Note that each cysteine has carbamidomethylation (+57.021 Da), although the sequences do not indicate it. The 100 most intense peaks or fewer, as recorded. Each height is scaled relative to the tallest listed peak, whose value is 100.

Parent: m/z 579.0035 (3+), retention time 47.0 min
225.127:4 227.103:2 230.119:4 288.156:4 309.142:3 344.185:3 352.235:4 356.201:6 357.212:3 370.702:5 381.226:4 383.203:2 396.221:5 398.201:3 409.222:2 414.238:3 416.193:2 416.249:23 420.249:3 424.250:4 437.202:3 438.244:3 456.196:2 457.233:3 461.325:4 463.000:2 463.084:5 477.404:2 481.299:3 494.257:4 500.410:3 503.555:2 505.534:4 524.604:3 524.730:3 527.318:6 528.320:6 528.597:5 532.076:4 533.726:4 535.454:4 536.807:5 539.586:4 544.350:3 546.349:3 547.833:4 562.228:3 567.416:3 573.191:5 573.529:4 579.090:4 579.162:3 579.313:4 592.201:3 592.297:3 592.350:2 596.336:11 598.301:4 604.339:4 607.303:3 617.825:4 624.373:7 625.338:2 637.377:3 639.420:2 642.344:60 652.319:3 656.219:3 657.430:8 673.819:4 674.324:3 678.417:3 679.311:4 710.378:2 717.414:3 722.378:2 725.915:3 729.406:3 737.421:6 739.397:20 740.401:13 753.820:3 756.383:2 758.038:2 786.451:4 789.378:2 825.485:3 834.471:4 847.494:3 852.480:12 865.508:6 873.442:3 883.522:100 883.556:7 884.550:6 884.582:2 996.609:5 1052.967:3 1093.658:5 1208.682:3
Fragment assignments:
416.249	y4
544.350	y5 +K
657.430	y6 +I
883.522	y8 +PE
996.609	y9 +L
1093.658	y10 +P
1208.682	y11 +D
725.915	y13 2+ +EI
414.238	b4
527.318	b5 +I
642.344	b6 +D
739.397	b7 +P
852.480	b8 +L
596.336	b11 2+ +PEI
639.420	y6-H2O
865.508	y8-H2O
396.221	b4-H2O
722.378	b7-NH3
834.471	b8-H2O
227.103	internal PE
357.212	internal KVE
678.417	internal PLPEIK
740.401	b7 iso1
Sequences that fit:
* GKVEIDPLPEIKPATK - near certain, 99%
Elemental formula: C79H135N19O24
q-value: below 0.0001
Measured neutral mass: 1733.989 Da
Residues the ladder does not order: G1-V3, P9-E10, P13-K16

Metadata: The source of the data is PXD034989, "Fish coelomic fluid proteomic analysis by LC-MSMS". Digestion protease: trypsin. The mass spectrometer used for acquisition was timsTOF Pro.